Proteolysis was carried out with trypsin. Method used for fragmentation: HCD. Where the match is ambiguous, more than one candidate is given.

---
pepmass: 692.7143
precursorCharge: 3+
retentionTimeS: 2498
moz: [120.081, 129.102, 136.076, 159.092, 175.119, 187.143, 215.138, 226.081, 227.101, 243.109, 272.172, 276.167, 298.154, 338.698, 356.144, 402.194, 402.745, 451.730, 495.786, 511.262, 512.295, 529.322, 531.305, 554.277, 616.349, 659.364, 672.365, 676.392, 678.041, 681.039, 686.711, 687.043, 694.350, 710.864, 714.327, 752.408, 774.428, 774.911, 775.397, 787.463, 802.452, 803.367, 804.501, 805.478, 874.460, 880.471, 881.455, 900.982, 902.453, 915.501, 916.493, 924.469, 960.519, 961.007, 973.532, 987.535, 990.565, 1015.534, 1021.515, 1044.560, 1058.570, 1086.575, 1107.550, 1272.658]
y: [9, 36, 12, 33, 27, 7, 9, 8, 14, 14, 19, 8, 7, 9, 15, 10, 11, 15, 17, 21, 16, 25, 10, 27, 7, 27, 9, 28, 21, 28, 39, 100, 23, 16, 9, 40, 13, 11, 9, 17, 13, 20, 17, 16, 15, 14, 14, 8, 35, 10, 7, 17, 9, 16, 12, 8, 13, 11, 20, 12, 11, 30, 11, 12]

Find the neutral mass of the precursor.
Neutral mass: 2075.121 Da; formula: (m/z − 1.00728) × 3.

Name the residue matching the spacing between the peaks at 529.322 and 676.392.
The residue mass of phenylalanine (F) is 147.068, which matches the gap of 147.070.

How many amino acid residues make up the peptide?
Number of residues: 18.

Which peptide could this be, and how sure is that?
QTSRGAMAVLAWKFPRTR, probability 99%

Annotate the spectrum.
120.081 F immonium, 159.092 W immonium, 175.119 y1, 276.167 y2, 338.698 y5^2, 402.194 b8^2, 402.745 y6^2, 451.730 b9^2, 495.786 y7^2, 512.295 y4-NH3, 529.322 y4, 531.305 y8^2, 616.349 y16^3, 659.364 y5-NH3, 676.392 y5, 686.711 prec-H2O^3, 687.043 prec-NH3^3, 714.327 b7-H2O, 787.463 y6-NH3, 802.452 y14^2, 874.460 a9, 900.982 b16^2, 902.453 b9, 915.501 y16-NH3^2, 973.532 y7-NH3, 990.565 y7, 1015.534 b10, 1044.560 y8-NH3, 1086.575 b11, 1272.658 b12